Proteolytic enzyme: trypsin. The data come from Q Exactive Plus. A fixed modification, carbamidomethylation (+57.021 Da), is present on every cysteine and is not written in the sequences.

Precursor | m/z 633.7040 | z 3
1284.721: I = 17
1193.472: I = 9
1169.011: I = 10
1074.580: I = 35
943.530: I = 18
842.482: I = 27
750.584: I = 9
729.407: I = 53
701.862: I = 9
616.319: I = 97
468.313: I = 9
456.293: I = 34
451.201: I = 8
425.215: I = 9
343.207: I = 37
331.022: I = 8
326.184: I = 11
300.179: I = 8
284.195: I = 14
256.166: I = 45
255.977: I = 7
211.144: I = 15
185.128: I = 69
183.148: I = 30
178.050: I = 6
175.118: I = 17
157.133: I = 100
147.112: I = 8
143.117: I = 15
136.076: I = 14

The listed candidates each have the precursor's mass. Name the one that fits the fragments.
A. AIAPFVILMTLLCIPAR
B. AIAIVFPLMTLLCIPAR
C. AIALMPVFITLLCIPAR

B, sequence AIAIVFPLMTLLCIPAR. Count of matched b and y ions: 10 for A, 12 for B and 9 for C.

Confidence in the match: fairly high
Ions assigned: 175.118 = y1, 343.207 = y3, 456.293 = y4, 616.319 = y5, 729.407 = y6, 842.482 = y7, 943.530 = y8, 1074.580 = y9, 1284.721 = y11, 185.128 = b2, 256.166 = b3, 468.313 = b5, 326.184 = y3-NH3, 157.133 = a2, 183.148 = int(PL-CO), 211.144 = int(PL), 284.195 = int(AIV)